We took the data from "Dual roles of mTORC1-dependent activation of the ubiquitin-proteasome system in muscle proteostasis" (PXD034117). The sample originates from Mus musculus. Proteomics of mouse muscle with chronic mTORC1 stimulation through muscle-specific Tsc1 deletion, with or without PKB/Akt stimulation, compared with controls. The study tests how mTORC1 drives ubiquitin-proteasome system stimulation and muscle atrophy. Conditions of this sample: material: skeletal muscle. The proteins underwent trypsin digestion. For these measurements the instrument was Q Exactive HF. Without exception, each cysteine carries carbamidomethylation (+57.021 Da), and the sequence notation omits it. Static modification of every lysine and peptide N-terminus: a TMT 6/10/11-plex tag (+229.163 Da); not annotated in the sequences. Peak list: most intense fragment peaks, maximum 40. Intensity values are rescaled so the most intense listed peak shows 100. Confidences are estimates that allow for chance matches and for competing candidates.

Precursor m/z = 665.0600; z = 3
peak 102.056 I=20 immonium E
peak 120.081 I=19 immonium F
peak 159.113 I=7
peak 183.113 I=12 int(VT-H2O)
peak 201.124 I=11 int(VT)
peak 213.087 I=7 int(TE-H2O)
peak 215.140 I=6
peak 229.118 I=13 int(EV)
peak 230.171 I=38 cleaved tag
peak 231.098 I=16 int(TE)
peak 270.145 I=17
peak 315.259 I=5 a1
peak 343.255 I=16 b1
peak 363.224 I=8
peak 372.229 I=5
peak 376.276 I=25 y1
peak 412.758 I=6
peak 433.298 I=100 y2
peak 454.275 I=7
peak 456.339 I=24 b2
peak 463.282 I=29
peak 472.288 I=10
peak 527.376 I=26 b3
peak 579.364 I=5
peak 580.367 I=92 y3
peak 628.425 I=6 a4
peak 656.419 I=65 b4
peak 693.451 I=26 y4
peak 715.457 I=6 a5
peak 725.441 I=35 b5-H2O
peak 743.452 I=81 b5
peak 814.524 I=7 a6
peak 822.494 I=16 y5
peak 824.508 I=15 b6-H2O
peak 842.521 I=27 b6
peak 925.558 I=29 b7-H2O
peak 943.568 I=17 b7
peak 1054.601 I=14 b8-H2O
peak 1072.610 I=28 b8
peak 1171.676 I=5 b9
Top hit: LLAESVTEVEIFGK
Match probability: 99%
Alternative assignments: none
Modifications: only the fixed ones
Error: +1.6 ppm
Intensity explained: 89%
Cleavages seen: 13 of 13
From protein: Cytoplasmic dynein 1 heavy chain 1 (Dync1h1, Q9JHU4)
Neutral mass: 1992.158 Da